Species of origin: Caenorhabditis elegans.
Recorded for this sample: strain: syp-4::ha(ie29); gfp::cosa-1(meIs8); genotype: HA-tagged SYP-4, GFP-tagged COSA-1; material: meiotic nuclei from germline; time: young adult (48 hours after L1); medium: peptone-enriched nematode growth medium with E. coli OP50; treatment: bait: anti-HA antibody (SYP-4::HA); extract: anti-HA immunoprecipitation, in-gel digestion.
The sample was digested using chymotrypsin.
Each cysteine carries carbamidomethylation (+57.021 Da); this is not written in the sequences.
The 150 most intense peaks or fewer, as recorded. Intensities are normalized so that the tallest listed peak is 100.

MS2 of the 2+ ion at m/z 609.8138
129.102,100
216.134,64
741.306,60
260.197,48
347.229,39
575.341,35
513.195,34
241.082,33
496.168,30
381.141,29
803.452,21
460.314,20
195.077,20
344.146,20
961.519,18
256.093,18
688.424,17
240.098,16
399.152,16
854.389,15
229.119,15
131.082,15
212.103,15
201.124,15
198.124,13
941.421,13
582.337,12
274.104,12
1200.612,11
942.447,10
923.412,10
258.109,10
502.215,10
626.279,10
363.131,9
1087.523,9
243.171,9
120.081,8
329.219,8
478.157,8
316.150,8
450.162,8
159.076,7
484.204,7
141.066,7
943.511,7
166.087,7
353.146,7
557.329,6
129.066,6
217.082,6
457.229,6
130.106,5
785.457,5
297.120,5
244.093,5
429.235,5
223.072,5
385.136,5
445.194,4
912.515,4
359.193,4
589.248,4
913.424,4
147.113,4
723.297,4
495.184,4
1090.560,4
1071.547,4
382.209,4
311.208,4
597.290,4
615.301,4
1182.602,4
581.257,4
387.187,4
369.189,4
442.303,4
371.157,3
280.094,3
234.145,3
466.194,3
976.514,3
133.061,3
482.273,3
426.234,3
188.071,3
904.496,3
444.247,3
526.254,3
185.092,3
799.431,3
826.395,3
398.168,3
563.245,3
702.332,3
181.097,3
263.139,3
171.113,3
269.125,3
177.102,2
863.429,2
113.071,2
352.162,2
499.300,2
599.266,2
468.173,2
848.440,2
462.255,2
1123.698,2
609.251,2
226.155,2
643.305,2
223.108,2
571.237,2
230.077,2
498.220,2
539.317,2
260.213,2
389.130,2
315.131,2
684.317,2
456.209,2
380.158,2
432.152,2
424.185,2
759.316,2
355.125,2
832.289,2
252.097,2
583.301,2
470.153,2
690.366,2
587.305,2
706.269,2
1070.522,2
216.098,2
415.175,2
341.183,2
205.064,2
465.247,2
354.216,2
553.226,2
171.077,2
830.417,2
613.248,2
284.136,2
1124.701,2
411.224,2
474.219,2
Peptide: QEGTDIDLSKL (prob. 0.99)
Modified residues: none; Chemical formula: C51H87N13O21; Calculated mass: 1217.6139 Da; Intensity explained: 56%; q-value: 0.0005; Taxon: Caenorhabditis elegans; Order not fixed by the main ion series: none
Fragment annotation: 216.134 [int. SK], 741.306 [b7-H2O], 260.197 [y2], 347.229 [y3], 575.341 [y5], 513.195 [b5-H2O], 241.082 [b2-NH3], 803.452 [y7], 460.314 [y4], 344.146 [int. DID], 961.519 [y9], 256.093 [int. GTD-H2O], 688.424 [y6], 240.098 [b2-H2O], 399.152 [b4-NH3], 854.389 [b8-H2O], 229.119 [int. DI], 131.082 [int. GT-CO], 201.124 [int. LS], 198.124 [int. SK-H2O], 941.421 [b9-H2O], 274.104 [int. GTD], 258.109 [b2], 626.279 [b6-H2O], 1087.523 [b10], 243.171 [y2-NH3], 329.219 [y3-H2O], 316.150 [int. DLS], 159.076 [int. GT], 141.066 [int. GT-H2O], 943.511 [y9-H2O], 557.329 [y5-H2O], 217.082 [int. TD], 457.229 [int. DIDL], 297.120 [b3-H2O], 429.235 [int. IDLS], 445.194 [int. TDID], 1090.560 [y10], 387.187 [int. GTDI], 442.303 [y4-H2O], 904.496 [y8], 444.247 [int. DLSK], 398.168 [b4-H2O], 315.131 [b3], 759.316 [b7]